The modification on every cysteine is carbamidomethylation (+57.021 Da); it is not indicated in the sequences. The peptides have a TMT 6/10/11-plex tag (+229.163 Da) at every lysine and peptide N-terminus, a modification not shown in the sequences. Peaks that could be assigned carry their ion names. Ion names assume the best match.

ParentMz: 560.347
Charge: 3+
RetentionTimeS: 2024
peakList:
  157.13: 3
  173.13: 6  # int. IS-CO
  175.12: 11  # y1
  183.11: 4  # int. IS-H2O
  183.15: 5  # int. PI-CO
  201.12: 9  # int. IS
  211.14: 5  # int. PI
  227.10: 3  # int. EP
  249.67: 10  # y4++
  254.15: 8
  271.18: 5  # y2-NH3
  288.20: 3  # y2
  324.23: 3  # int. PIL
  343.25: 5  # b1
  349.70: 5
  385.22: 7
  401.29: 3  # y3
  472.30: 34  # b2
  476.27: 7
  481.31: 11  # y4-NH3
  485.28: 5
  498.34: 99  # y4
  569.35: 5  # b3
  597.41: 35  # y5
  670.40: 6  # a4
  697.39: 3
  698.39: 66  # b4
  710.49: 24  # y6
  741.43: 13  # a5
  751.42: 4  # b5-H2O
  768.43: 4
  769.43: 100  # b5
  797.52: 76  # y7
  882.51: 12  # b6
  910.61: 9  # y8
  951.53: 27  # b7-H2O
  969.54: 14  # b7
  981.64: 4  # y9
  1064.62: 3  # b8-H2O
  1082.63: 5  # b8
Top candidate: LEPEAISLVPILR
Conf.: near certain
Other candidates: none in contention
Modifications: only the fixed ones | Chemical formula: C75[13C]4H136N17[15N]O21 | Calculated monoisotopic mass: 1678.0232 Da | Bonds covered: 12 of 12 | Protein: uracil phosphoribosyltransferase (CTHT_0026710, G0S6M2) | Location: 74-86 | Organism: Chaetomium thermophilum | Precursor neutral mass: 1678.019 Da | Stretches of unproven order: none

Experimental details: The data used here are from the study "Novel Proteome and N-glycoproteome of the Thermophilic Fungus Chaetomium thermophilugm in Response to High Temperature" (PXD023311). The material is from Thermochaetoides thermophila. Conditions of this sample: strain: CGMCC 3.17990; material: mycelium; medium: CCM medium; time: 3 days growth; temperature: 30, 50 and 55 °C mixed in one TMT set; fraction: 14. Protease for the digest: trypsin. Precursors were fragmented using HCD; instrument: Q Exactive Plus.